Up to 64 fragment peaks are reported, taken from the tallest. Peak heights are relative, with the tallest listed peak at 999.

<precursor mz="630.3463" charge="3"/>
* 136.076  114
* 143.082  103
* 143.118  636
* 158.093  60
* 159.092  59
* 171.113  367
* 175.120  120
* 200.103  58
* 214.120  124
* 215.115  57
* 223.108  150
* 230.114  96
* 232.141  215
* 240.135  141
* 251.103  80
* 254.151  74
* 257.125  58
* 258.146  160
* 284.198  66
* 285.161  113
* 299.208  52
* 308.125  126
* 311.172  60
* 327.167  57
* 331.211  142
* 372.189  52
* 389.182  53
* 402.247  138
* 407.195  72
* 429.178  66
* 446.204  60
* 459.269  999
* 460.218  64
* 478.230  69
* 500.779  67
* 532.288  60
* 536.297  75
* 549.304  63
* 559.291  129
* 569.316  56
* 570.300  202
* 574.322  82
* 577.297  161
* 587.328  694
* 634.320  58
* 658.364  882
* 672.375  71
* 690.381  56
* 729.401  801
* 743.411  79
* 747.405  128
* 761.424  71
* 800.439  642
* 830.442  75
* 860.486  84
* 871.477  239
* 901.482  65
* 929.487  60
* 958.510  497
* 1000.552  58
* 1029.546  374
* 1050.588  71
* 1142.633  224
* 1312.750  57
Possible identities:
* AVSYGVGILASAAAAQGAVGR - 0.99
PTMs: none; Molecular formula: C82H137N25O26; Share of listed intensity explained: 86%; Bond coverage: 18 of 20; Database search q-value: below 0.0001; Neutral mass: 1888.017 Da; Stretches of unproven order: A1-V2, Y4-G5
Annotation: 175.120 = y1, 232.141 = y2, 331.211 = y3, 402.247 = y4, 459.269 = y5, 587.328 = y6, 658.364 = y7, 729.401 = y8, 800.439 = y9, 871.477 = y10, 958.510 = y11, 1029.546 = y12, 1142.633 = y13, 171.113 = b2, 258.146 = b3, 478.230 = b5, 577.297 = b6, 634.320 = b7, 747.405 = b8, 860.486 = b9, 158.093 = y1-NH3, 215.115 = y2-NH3, 570.300 = y6-NH3, 240.135 = b3-H2O, 460.218 = b5-H2O, 559.291 = b6-H2O, 1000.552 = b11-H2O, 143.118 = a2, 549.304 = a6, 143.082 = int(AA), 200.103 = int(AQ), 214.120 = int(GVG), 223.108 = int(SY-CO), 230.114 = int(ASA), 251.103 = int(SY), 257.125 = int(AQG), 284.198 = int(GIL), 308.125 = int(SYG), 407.195 = int(VSYG), 136.076 = immonium Y

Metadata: Taxonomy: Fusarium graminearum. Sample details: extract: stress granule-enriched fraction. Protein cleavage by trypsin. Run on Q Exactive.